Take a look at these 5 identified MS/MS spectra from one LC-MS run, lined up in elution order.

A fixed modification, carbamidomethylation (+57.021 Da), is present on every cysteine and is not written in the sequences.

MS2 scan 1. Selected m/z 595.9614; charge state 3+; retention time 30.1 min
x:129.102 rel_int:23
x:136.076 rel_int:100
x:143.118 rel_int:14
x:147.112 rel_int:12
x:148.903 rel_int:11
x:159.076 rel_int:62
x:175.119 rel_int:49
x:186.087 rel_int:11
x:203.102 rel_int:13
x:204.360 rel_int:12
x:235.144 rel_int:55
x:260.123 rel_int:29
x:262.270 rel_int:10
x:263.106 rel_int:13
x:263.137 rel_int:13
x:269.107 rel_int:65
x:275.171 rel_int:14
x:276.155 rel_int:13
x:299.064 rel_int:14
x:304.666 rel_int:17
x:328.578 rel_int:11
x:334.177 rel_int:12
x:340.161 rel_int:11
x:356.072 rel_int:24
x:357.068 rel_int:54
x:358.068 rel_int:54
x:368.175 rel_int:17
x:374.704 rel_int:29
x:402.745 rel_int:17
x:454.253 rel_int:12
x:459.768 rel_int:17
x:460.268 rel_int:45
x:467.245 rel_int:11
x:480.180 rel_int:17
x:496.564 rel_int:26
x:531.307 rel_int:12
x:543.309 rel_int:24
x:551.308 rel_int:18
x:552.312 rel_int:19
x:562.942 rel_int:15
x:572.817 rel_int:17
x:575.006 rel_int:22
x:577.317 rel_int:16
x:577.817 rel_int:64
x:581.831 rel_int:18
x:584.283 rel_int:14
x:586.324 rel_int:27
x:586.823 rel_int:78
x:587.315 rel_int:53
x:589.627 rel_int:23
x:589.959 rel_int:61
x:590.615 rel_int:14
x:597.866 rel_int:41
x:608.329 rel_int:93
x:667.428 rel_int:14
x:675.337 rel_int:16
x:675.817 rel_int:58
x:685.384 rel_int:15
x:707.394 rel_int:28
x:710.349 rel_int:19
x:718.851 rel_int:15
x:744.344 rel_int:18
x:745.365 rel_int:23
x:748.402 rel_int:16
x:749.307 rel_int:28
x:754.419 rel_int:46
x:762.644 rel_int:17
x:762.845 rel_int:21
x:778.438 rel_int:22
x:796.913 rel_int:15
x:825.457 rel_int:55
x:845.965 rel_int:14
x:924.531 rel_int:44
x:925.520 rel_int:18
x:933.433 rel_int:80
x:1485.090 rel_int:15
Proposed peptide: VPM[+15.9949]AASQGSYAVGPAHAR (very likely)
Formula: C76H120N24O24S
Theoretical neutral mass: 1784.8628 Da
Share of listed intensity explained: 20%
Bond coverage: 7 of 17
Protein: Slr0708 protein (slr0708, Q55972)
Position in protein: 338-355
Explained peaks: 136.076 [imm Y], 608.329 [y6], 589.959 [p-H2O+++], 175.119 [y1], 707.394 [y7], 778.438 [y8], 551.308 [y5], 304.666 [y6++], 562.942 [y17+++], 276.155 [y5++], 454.253 [y4]

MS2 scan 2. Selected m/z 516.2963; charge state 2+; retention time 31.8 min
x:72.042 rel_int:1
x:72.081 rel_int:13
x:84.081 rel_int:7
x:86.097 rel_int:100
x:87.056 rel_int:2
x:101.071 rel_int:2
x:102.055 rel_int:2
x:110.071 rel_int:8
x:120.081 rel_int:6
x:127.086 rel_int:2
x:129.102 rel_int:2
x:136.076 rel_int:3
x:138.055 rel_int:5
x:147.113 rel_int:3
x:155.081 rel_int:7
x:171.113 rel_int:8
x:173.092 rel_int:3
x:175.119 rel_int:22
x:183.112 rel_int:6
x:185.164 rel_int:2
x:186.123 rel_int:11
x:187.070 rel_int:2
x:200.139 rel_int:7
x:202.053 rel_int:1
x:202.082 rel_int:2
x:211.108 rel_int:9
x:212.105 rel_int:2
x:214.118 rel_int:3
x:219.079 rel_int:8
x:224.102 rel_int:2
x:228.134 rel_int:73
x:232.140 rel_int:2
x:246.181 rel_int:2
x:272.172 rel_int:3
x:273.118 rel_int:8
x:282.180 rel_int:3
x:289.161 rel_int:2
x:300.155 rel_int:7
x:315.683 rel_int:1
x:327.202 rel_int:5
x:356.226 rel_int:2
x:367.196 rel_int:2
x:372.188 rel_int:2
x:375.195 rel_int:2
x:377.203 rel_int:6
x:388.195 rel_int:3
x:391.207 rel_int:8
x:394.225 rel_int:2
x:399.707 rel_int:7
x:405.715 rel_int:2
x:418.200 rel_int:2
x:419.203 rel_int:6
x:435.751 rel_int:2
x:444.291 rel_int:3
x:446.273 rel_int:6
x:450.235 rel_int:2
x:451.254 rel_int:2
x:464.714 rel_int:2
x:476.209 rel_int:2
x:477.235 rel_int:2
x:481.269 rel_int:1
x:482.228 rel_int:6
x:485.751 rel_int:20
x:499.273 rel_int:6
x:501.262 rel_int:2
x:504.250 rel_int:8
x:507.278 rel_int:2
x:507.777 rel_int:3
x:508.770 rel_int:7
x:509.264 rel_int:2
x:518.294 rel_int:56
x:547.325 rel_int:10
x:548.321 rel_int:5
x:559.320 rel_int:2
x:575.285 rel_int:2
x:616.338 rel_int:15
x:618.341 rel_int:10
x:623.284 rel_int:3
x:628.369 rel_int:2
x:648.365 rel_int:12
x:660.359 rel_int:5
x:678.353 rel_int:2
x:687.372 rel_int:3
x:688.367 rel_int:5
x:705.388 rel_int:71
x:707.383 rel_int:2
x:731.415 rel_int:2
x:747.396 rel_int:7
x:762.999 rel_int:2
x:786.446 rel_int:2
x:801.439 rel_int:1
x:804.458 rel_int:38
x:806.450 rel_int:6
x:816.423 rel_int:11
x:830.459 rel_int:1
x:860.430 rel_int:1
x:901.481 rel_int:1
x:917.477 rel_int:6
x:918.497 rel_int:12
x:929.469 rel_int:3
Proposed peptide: INVGTTGTIR (near certain)
Formula: C43H78N14O15
Theoretical neutral mass: 1030.5771 Da
Share of listed intensity explained: 54%
Bond coverage: 7 of 9
Protein: IMP dehydrogenase subunit (guaB, P73853)
Position in protein: 315-324
Explained peaks: 86.097 [imm L/I], 228.134 [b2], 705.388 [y7], 804.458 [y8], 175.119 [y1], 72.081 [imm V], 648.365 [y6], 918.497 [y9], 186.123 [NV-CO internal], 547.325 [y5], 211.108 [b2-NH3], 200.139 [a2], 446.273 [y4], 327.202 [b3], 688.367 [y7-NH3], 214.118 [NV internal], 687.372 [y7-H2O], 507.777 [p-NH3++], 87.056 [imm N], 786.446 [y8-H2O], 367.196 [b4-NH3], 372.188 [NVGT internal], 315.683 [y6-H2O++], 901.481 [y9-NH3]

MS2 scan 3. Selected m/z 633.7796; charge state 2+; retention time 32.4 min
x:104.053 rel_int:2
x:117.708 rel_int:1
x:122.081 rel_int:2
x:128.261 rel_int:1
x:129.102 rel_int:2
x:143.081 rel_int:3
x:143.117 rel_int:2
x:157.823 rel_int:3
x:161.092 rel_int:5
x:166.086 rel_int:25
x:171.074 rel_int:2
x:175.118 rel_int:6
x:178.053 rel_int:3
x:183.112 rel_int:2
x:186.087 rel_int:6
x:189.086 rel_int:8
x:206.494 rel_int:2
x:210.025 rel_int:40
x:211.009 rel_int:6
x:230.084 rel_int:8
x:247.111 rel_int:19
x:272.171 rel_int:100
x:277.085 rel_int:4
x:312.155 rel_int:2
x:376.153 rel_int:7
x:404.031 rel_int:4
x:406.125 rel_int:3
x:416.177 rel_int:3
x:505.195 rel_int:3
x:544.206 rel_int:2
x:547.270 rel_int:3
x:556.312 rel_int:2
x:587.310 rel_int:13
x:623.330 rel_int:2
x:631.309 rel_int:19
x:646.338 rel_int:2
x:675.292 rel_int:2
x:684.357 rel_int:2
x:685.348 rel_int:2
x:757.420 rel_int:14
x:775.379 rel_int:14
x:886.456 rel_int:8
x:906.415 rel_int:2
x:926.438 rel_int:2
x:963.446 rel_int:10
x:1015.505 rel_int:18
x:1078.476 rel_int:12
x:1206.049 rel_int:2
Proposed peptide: STDGMEVDDAVK (very likely)
Formula: C50H83N13O23S
Theoretical neutral mass: 1265.5445 Da
Share of listed intensity explained: 15%
Bond coverage: 6 of 11
Protein: Carboxyl-terminal-processing protease (prc, P73458)
Position in protein: 163-174
Explained peaks: 775.379 [y7], 1078.476 [y10], 963.446 [y9], 189.086 [b2], 161.092 [a2], 547.270 [y5], 129.102 [y1-H2O], 646.338 [y6], 906.415 [y8], 104.053 [imm M], 171.074 [b2-H2O]

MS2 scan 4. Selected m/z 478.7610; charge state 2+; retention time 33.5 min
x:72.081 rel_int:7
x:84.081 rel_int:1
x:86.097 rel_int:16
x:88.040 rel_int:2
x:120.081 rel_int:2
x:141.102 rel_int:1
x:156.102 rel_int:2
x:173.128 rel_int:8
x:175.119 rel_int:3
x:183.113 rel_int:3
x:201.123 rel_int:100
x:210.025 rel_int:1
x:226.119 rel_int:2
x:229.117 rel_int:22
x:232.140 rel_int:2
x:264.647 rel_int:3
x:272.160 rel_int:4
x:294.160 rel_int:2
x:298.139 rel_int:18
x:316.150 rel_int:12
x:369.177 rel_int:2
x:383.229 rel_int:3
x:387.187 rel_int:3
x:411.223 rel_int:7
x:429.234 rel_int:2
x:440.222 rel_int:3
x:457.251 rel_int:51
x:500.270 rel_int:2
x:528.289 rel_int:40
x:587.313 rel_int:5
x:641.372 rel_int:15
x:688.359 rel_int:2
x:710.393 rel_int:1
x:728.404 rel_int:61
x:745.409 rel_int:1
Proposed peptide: DISLAPQGR (near certain)
Formula: C40H69N13O14
Theoretical neutral mass: 955.5087 Da
Share of listed intensity explained: 89%
Bond coverage: 6 of 8
Protein: Adenosylhomocysteinase (ahcY, P74008)
Position in protein: 14-22
Explained peaks: 201.123 [a2], 728.404 [y7], 457.251 [y4], 528.289 [y5], 229.117 [b2], 298.139 [b3-H2O], 86.097 [imm L/I], 641.372 [y6], 316.150 [b3], 411.223 [b4-H2O], 272.160 [SLA internal], 175.119 [y1], 264.647 [y5++], 440.222 [y4-NH3], 232.140 [y2], 226.119 [PQ internal], 88.040 [a1], 429.234 [b4], 500.270 [b5], 710.393 [y7-H2O]

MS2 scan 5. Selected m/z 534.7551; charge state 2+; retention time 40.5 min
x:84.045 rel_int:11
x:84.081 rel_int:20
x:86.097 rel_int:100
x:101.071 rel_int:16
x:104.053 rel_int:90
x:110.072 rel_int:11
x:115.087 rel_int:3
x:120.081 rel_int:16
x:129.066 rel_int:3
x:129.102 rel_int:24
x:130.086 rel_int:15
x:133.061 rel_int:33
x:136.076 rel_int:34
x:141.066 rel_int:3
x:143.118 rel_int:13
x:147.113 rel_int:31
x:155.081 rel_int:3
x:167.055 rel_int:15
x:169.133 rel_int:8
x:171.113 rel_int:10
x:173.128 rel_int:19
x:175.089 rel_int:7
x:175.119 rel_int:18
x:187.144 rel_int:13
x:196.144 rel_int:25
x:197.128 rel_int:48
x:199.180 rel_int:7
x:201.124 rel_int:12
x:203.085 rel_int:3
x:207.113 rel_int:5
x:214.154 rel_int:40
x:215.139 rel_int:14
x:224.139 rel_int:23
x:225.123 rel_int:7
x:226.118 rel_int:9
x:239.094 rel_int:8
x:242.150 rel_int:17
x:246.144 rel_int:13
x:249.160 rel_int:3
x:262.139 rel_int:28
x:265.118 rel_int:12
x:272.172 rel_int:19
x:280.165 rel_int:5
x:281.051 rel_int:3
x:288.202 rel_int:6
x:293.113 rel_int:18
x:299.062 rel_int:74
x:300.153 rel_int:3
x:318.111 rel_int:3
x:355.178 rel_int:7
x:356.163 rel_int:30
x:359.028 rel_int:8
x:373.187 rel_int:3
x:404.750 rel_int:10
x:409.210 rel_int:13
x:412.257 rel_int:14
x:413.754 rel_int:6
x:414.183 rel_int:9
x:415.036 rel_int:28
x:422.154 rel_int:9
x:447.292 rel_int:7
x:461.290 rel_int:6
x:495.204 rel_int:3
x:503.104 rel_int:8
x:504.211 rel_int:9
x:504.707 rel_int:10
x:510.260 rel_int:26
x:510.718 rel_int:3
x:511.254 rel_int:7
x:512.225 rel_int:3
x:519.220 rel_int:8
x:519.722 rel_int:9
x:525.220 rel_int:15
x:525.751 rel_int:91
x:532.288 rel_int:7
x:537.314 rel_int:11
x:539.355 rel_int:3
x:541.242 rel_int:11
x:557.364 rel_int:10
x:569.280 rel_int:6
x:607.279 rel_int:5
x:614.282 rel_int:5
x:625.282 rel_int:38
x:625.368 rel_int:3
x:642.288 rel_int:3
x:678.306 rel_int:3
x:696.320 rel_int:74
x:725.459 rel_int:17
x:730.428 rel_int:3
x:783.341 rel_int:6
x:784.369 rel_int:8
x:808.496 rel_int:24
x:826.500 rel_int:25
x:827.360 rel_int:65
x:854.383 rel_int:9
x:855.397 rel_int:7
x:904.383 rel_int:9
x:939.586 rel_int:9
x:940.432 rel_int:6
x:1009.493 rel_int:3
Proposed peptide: QLMADTFDK (near certain)
Formula: C46H73N11O16S
Theoretical neutral mass: 1067.4957 Da
Share of listed intensity explained: 51%
Bond coverage: 7 of 8
Protein: Glutamate decarboxylase (gad, P73043)
Position in protein: 78-86
Explained peaks: 86.097 [imm L/I], 525.751 [p-H2O++], 104.053 [imm M], 696.320 [y6], 827.360 [y7], 214.154 [a2], 625.282 [y5], 147.113 [y1], 356.163 [b3-NH3], 262.139 [y2], 510.260 [y4], 129.102 [y1-H2O], 224.139 [b2-H2O], 84.081 [imm K-NH3], 242.150 [b2], 120.081 [imm F], 101.071 [a1], 130.086 [y1-NH3], 409.210 [y3], 84.045 [imm Q-NH3], 541.242 [b5-H2O], 904.383 [b8-H2O], 414.183 [y7++], 225.123 [b2-NH3], 175.089 [MA-CO internal], 355.178 [b3-H2O], 373.187 [b3], 318.111 [MAD internal], 678.306 [y6-H2O], 203.085 [MA internal], 642.288 [b6-H2O]

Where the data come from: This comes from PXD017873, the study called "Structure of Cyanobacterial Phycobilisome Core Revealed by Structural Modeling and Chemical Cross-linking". Sample species: Synechocystis sp. PCC 6803 substr. GT-S. Cleaved with trypsin. These spectra were measured on Q Exactive HF.